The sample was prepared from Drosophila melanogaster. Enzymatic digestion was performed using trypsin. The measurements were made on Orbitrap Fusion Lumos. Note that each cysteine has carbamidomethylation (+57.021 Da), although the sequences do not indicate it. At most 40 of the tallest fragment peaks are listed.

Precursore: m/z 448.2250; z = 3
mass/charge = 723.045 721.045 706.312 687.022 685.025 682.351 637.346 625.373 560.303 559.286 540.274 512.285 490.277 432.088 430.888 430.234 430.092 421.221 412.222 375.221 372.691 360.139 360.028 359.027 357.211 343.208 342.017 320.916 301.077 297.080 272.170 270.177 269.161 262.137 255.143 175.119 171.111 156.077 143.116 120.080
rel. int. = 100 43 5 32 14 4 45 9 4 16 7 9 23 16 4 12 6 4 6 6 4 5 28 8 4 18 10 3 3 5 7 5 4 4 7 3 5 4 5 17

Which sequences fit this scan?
{"KAPDFM(+15.99)FFAPR": 0.99}

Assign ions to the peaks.
y5 (637.346); y4 (490.277); y3 (343.208); imm F (120.080); b5 (559.286); y2-NH3 (255.143); y2 (272.170); b4 (412.222); y1 (175.119)

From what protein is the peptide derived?
Moesin/ezrin/radixin homolog 1 (Moe, P46150), residues 264 to 274; number of other genes with the same peptide: 1.

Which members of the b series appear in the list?
b4 and b5.

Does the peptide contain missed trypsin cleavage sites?
Total missed: 1 (after K1).

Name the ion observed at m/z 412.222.
The signal at m/z 412.222 corresponds to b4, namely the first 4 residues (KAPD), charge 1+.